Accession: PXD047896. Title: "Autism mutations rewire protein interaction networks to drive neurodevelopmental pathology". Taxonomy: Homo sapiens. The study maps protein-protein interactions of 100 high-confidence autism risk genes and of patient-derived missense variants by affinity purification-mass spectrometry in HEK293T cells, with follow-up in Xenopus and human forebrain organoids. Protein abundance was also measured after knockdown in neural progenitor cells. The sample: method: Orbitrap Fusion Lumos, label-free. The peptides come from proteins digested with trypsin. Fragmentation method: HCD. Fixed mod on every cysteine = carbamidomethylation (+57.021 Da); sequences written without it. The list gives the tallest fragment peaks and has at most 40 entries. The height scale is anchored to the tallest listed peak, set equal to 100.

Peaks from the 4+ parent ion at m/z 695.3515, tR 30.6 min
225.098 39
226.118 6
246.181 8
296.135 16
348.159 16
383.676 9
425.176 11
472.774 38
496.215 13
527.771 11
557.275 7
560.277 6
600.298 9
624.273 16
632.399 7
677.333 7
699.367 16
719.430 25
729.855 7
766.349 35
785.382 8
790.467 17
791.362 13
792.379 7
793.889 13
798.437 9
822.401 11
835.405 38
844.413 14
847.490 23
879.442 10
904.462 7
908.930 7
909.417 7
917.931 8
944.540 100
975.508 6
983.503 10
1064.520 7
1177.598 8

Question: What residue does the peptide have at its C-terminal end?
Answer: The residue is lysine (K).

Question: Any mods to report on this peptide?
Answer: Yes, it is modified: oxidation on M18.

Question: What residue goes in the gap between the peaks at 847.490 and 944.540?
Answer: They sit 97.050 apart, and that matches proline (P) (residue mass 97.053).

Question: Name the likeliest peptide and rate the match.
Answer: SHAEAQAAINALHGSQTM[Oxidation]PGASSSLVVK
Confidence: almost certain, 99%

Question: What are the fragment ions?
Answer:
m/z 246.181: y2
m/z 632.399: y6
m/z 719.430: y7
m/z 790.467: y8
m/z 847.490: y9
m/z 944.540: y10
m/z 472.774: y10++
m/z 225.098: b2
m/z 296.135: b3
m/z 425.176: b4
m/z 496.215: b5
m/z 624.273: b6
m/z 348.159: b7++
m/z 766.349: b8
m/z 383.676: b8++
m/z 1064.520: b11
m/z 1177.598: b12
m/z 729.855: b15++
m/z 793.889: b16++
m/z 844.413: b17++
m/z 917.931: b18++
m/z 677.333: b14-H2O++
m/z 835.405: b17-H2O++
m/z 908.930: b18-H2O++
m/z 909.417: b18-NH3++
m/z 226.118: int. PGA

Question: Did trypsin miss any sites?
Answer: The peptide contains none.

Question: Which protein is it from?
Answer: CUGBP Elav-like family member 4 (CELF4, Q9BZC1), residues 201 to 228.